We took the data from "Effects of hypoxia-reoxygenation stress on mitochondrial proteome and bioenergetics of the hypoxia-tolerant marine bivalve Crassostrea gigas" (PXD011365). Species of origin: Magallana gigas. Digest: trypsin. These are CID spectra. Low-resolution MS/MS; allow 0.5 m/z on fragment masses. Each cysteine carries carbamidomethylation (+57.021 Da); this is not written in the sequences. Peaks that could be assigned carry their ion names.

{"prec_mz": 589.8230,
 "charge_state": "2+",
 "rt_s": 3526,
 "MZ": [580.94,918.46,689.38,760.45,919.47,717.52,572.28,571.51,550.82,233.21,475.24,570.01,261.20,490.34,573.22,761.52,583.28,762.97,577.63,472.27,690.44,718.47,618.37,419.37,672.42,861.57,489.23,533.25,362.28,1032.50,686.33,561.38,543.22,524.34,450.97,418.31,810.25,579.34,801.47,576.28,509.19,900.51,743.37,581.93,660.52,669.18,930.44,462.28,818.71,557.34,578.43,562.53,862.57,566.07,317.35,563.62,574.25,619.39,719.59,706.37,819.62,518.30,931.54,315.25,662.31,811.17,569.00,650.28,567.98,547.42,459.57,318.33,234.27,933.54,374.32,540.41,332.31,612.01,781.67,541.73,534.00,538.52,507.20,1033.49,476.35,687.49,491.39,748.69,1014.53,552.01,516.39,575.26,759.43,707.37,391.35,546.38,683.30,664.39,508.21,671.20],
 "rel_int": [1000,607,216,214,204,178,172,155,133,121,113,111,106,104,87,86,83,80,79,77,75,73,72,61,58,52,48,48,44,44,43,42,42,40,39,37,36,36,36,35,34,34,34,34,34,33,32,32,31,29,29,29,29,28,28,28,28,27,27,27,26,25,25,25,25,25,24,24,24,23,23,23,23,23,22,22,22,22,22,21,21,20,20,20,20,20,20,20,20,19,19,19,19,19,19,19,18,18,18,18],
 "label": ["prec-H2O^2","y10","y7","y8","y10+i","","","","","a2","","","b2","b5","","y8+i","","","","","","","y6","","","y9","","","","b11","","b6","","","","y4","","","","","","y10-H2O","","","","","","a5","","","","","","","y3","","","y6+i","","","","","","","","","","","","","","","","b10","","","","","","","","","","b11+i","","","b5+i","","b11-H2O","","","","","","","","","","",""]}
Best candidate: LFGTAAEATAVK
Match probability: 99%
Formula: C53H87N13O17
Theoretical neutral mass: 1177.6343 Da
Explained intensity: 49%
Backbone bonds with an ion: 9 of 11
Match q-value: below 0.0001
Stretches of unproven order: L1-F2, E7-A8